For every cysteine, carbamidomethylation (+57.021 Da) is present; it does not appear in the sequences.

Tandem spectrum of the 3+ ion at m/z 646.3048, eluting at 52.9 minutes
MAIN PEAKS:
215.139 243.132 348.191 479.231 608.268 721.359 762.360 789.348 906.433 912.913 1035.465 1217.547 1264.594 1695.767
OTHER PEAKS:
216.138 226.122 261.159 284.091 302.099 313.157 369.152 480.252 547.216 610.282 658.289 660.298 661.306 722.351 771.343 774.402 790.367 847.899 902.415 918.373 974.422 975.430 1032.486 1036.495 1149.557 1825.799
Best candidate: LEGDMKDLEGQIEMSNK (0.99)
Molecular formula: C79H133N21O31S2 | Calculated monoisotopic mass: 1935.8918 Da | Intensity explained: 55% | Bonds covered: 9 of 16 | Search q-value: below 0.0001 | Observed mass: 1935.893 Da | Stretches of unproven order: L1-E2, G3-D7, G10-Q11, N16-K17
Ions assigned:
215.139 → a2
243.132 → b2
261.159 → y2
284.091 → internal EGD-H2O
302.099 → internal EGD
348.191 → y3
479.231 → y4
608.268 → y5
721.359 → y6
771.343 → b7-H2O
789.348 → b7
847.899 → y15^2
902.415 → b8
906.433 → y8
1035.465 → y9

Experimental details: This sample is of Oncorhynchus mykiss origin. Sample details: material: posterior intestinal mucosa; treatment: mock exposure (sterile tryptic soya broth); time: 3 days post exposure; extract: FASP tryptic digest. The digest was prepared with trypsin. For these measurements the instrument was TripleTOF 5600.